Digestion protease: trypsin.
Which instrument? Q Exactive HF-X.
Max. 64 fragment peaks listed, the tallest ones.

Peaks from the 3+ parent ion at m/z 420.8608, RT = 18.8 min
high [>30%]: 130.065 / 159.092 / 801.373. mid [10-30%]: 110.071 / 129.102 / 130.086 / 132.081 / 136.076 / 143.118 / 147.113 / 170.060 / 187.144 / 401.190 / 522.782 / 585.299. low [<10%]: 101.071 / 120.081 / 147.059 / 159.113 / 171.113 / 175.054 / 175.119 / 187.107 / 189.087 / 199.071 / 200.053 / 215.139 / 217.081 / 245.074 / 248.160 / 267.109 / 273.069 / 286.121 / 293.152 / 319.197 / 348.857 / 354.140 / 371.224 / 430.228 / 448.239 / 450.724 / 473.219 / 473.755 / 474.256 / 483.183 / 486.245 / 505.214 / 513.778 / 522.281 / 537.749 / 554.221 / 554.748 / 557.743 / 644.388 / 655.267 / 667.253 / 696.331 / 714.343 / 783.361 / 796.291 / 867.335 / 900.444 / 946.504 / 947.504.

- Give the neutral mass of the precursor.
  By the relation M = (m/z − 1.00728) × 3, M is 1259.561 Da.

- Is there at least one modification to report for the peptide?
  Negative.

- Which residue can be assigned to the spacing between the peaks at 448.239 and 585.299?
  The difference is 137.060, which corresponds to histidine (H), residue mass 137.059.

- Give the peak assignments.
  147.113	y1
248.160	y2
319.197	y3
448.239	y4
585.299	y5
293.152	y5^2+
714.343	y6
801.373	y7
401.190	y7^2+
900.444	y8
450.724	y8^2+
486.245	y9^2+
537.749	y10^2+
129.102	y1-H2O
130.086	y1-NH3
430.228	y4-H2O
696.331	y6-H2O
783.361	y7-H2O
354.140	internal-SEH
483.183	internal-SEHE
110.071	H immonium
159.092	W immonium

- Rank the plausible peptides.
  WCAVSEHEATK, 99%

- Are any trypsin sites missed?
  Missed sites: 0.

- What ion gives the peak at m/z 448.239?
  For m/z 448.239, the assignment is y4: the last 4 residues (EATK), charge 1+.

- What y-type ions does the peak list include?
  y1, y2, y3, y4, y5, y6, y7, y8, y9 and y10.